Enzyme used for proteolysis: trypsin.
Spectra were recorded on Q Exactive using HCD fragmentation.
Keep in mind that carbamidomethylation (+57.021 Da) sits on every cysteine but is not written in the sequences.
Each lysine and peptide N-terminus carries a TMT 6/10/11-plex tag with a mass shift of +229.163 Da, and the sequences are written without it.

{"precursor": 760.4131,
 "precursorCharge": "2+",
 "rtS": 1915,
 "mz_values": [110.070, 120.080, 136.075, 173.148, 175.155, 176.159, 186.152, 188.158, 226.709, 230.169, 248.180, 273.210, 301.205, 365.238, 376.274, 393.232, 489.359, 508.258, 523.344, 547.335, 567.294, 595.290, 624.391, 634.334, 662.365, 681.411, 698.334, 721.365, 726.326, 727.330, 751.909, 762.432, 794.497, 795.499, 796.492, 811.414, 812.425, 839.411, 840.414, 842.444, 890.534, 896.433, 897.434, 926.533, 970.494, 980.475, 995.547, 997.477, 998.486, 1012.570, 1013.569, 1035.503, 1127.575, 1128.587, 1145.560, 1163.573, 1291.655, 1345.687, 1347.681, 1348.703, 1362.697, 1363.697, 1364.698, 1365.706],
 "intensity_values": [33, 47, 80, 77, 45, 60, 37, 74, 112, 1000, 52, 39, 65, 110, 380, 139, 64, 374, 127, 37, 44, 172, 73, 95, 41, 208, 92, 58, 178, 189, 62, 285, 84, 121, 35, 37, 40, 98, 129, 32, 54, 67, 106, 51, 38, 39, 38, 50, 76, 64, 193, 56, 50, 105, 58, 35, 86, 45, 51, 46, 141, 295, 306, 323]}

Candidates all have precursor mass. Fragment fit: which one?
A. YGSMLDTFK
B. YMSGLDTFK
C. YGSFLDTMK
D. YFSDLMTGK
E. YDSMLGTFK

Choice E (YDSMLGTFK). Count of matched b and y ions: 7 for A, 7 for B, 3 for C, 3 for D and 14 for E.

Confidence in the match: confident
Marked peaks:
mz,ion
376.274,y1
523.344,y2
624.391,y3
681.411,y4
794.497,y5
1012.570,y7
1127.575,y8
393.232,b1
508.258,b2
595.290,b3
726.326,b4
839.411,b5
896.433,b6
997.477,b7
995.547,y7-NH3
365.238,a1
567.294,a3
698.334,a4
811.414,a5
751.909,p-NH3²⁺
120.080,imm(F)
136.075,imm(Y)
230.169,intact tag